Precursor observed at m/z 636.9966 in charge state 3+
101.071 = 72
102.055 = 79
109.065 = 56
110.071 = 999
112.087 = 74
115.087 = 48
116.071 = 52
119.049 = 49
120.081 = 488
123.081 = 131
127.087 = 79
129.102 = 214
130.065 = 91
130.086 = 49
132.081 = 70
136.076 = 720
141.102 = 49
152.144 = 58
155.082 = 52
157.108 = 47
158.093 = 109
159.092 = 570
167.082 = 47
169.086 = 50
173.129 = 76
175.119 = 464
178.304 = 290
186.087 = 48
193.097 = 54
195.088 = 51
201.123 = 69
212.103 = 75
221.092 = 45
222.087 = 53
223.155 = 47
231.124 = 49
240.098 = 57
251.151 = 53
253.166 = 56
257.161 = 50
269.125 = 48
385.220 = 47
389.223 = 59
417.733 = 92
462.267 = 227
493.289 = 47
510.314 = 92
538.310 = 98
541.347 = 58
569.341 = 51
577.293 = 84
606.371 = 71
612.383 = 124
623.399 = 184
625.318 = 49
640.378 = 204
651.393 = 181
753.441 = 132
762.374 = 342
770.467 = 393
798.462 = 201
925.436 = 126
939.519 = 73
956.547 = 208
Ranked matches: {"RPNGLLFWYGQDSTVR": "firm, 99%"}
Modifications: none
Cleavages seen: 8 of 15
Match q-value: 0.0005
From protein: Basement membrane-specific heparan sulfate proteoglycan core protein (O3P69_003490, A0AAW0UMJ9)
Precursor neutral mass: 1907.968 Da
Explained peaks: 101.071 -> immonium Q, 112.087 -> immonium R-NH3, 120.081 -> immonium F, 136.076 -> immonium Y, 157.108 -> y1-H2O, 158.093 -> y1-NH3, 159.092 -> immonium W, 173.129 -> internal TV-CO, 175.119 -> y1, 186.087 -> internal GQ, 193.097 -> internal YG-CO, 201.123 -> internal TV, 212.103 -> internal PN, 221.092 -> internal YG, 257.161 -> y2-NH3, 269.125 -> internal PNG, 462.267 -> y4, 510.314 -> a5, 538.310 -> b5, 577.293 -> y5, 623.399 -> a6, 651.393 -> b6, 762.374 -> y7, 770.467 -> a7, 798.462 -> b7, 925.436 -> y8

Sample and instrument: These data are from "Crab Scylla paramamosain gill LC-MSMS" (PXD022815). Sample from Scylla paramamosain. The digesting enzyme was trypsin. The instrument in this experiment was Orbitrap Fusion Lumos; ions were fragmented by HCD.